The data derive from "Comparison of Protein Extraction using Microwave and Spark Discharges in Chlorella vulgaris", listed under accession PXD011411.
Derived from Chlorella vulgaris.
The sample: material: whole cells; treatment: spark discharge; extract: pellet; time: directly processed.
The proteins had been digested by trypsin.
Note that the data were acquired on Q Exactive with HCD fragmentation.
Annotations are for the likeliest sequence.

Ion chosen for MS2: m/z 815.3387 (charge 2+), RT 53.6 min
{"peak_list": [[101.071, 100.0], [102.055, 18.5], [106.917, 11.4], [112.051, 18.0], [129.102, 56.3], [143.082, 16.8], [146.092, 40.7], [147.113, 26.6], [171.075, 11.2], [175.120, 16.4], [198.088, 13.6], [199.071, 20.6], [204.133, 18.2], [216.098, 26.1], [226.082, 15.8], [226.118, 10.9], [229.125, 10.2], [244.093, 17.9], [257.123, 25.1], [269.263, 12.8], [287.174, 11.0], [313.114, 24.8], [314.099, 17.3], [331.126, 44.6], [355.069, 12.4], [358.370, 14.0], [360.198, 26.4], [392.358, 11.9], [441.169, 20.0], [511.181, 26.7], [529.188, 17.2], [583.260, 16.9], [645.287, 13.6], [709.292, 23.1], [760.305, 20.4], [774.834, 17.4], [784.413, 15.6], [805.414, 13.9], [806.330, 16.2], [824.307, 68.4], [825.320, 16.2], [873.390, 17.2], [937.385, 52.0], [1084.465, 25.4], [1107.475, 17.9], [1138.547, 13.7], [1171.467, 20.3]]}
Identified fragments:
- a1, 101.071
- y7, 824.307
- y1-H2O, 129.102
- y8, 937.385
- b3, 331.126
- y1, 147.113
- b2, 216.098
- y9, 1084.465
- b3-H2O, 313.114
- y6, 709.292
- b2-NH3, 199.071
- y7-CH4SO, 760.305
- b4-H2O, 441.169
- y2, 204.133
- int(DQ), 244.093
- b3-NH3, 314.099
- b5-NH3, 529.188
- y8-CH4SO, 873.390
- precursor-H2O++, 806.330
- b2-H2O, 198.088
- y6-CH4SO, 645.287
- y3-CH4SO, 287.174
Candidate sequences:
#1 QSDQSFLDDDQM(ox)GK - high
Chemical formula: C65H100N18O29S
Calculated monoisotopic mass: 1628.6624 Da
Precursor error: +0.3 ppm
Explained intensity: 60%
Bonds covered: 8 of 13
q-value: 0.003
Source protein: Ferredoxin (D9Q98_004942, A0A9D4YWN5)
Location: 89-102
Neutral mass: 1628.663 Da
Termini: one end was not made by the enzyme